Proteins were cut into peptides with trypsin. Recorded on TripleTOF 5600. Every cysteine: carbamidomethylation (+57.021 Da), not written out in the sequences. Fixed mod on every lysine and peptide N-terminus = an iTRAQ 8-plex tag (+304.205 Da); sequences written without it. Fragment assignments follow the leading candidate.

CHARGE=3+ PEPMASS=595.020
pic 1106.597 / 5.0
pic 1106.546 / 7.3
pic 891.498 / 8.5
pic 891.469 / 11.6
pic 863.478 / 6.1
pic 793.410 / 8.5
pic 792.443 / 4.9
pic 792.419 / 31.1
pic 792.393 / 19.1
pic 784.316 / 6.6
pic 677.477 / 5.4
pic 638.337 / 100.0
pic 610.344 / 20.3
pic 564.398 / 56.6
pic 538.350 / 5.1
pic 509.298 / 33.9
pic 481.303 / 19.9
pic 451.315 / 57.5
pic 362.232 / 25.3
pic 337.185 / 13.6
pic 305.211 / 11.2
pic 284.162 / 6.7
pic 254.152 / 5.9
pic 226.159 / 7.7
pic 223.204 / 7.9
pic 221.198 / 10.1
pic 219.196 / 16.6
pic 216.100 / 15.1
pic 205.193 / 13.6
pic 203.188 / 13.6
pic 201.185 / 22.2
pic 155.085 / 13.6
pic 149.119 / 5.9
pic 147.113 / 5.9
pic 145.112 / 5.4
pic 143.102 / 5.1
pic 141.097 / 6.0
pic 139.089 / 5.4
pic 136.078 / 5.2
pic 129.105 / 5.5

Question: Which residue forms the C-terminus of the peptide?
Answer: K, that is, lysine.

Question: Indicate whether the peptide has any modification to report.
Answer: No reportable modification.

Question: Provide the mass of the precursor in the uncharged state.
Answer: Take the m/z, subtract 1.00728, multiply what remains by 3, and you get 1782.038 Da.

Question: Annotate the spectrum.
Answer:
m/z 451.315: y1
m/z 226.159: y1(2+)
m/z 564.398: y2
m/z 677.477: y3
m/z 362.232: b1
m/z 509.298: b2
m/z 638.337: b3
m/z 792.419: b5
m/z 891.498: b6
m/z 1106.597: b8
m/z 481.303: a2
m/z 610.344: a3
m/z 305.211: whole tag

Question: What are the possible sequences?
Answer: GFEPGVTNILK (99%)